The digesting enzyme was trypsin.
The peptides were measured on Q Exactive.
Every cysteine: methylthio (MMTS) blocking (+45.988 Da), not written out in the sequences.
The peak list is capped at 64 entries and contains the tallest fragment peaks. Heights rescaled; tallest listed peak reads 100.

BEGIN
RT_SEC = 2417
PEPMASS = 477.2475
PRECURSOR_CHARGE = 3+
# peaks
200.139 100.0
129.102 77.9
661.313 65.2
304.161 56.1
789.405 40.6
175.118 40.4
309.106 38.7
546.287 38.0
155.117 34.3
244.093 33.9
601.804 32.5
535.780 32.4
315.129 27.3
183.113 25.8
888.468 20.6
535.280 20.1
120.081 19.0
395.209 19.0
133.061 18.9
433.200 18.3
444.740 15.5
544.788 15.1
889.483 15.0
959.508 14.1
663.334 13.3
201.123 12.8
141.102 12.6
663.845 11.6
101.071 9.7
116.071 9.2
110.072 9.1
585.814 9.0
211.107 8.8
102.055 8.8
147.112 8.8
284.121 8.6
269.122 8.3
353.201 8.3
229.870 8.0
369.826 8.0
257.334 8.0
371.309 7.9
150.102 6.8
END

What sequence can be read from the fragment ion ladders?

Converting the precursor at m/z 477.2475 (3+) to neutral mass gives 1428.721 Da.

In the y series, reading runs from the C-terminus and begins at water plus a proton (19.018):
y1 175.118: +156.100 = R
y2 304.161: +129.043 = E
y3 433.200: +129.039 = E
y4 546.287: +113.087 = L/I
y5 661.313: +115.026 = D
y6 789.405: +128.092 = K
y7 888.468: +99.063 = V
y8 959.508: +71.040 = A
Last y ion to whole peptide (MH+): 470.22 = a gap, not read here

Reading, N- to C-terminus: [gap 470.22]AVKDLEER (unresolved stretches are given as masses). L is written for L/I.

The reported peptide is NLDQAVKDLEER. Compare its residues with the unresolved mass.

NLDQ accounts for the 470.22 gap (calc. 470.213).
The peptide's calculated mass is 1428.721 Da.

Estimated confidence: 0.99
Annotated peaks: 200.139: a2 | 661.313: y5 | 304.161: y2 | 789.405: y6 | 175.118: y1 | 546.287: y4 | 244.093: internal DQ | 601.804: y10^2 | 535.780: y9-NH3^2 | 315.129: internal DQA | 888.468: y7 | 535.280: y9-H2O^2 | 395.209: y6^2 | 433.200: y3 | 444.740: y7^2 | 959.508: y8 | 101.071: imm Q | 211.107: b2-NH3 | 102.055: imm E